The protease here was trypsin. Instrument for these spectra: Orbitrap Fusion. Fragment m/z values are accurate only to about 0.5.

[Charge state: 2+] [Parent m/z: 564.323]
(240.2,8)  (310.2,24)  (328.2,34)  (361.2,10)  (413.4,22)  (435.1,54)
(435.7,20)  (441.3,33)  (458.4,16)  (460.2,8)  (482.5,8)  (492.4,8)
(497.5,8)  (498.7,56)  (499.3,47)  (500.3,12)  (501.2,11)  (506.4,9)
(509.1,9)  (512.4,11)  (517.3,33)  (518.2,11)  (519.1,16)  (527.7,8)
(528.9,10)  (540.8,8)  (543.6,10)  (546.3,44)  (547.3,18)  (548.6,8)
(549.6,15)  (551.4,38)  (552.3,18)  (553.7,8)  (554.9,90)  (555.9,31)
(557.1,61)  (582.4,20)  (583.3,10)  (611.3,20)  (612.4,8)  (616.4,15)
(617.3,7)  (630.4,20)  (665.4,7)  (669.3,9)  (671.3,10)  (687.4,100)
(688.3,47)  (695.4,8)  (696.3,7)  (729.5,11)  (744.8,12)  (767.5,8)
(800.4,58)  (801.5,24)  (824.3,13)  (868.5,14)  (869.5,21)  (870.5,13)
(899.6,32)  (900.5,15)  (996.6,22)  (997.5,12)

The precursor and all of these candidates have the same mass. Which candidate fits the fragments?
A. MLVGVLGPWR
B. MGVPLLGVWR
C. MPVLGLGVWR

Select C (MPVLGLGVWR).

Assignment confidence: 0.99
What each peak is: y6 at 687.4; y7 at 800.4; y9^2+ at 498.7; y6 13C at 688.3; b3 at 328.2; y4 at 517.3; b4 at 441.3; y8 at 899.6; y7 13C at 801.5; b3-H2O at 310.2; y9 at 996.6; a4 at 413.4; b6 at 611.3; y5 at 630.4; y8 13C at 900.5; y9 13C at 997.5; y4 13C at 518.2; y2 at 361.2; y3 at 460.2; b8 at 767.5